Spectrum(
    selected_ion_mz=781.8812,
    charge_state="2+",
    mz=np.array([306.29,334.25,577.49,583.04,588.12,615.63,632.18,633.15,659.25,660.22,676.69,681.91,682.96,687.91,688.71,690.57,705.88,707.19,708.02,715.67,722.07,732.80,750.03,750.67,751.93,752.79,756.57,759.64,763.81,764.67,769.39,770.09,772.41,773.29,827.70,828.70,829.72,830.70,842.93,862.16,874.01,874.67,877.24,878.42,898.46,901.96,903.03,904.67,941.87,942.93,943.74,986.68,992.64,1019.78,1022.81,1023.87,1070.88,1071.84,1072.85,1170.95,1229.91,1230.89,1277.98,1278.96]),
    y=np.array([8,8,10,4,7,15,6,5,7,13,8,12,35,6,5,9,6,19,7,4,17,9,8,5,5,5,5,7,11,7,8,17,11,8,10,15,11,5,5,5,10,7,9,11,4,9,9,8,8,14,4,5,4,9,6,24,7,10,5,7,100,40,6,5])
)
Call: M(ox)WPLDDVLSANASK
Estimated confidence: probable, 90%
Other candidates: none
Modified residues: oxidation on M1
Chemical formula: C68H107N17O23S
Monoisotopic mass: 1561.7446 Da
Precursor mass error: +2.0 ppm
Explained intensity: 31%
Residues the ladder does not order: M1-W2, P3-L4, D6-V7, S9-K14
Annotation:
577.49  y6
690.57  y7 +L
904.67  y9 +DV
1019.78  y10 +D
1229.91  y12 +PL
615.63  y12 2+
334.25  b2 +M(ox)W
986.68  b8
756.57  b6-H2O
306.29  a2
1230.89  y12 13C

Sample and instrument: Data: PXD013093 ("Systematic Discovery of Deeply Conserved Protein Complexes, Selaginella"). The sample was taken from Selaginella moellendorffii. The proteins had been digested by trypsin. MS/MS acquired on Orbitrap Fusion Lumos. MS2 resolution: low (0.5 m/z tolerance).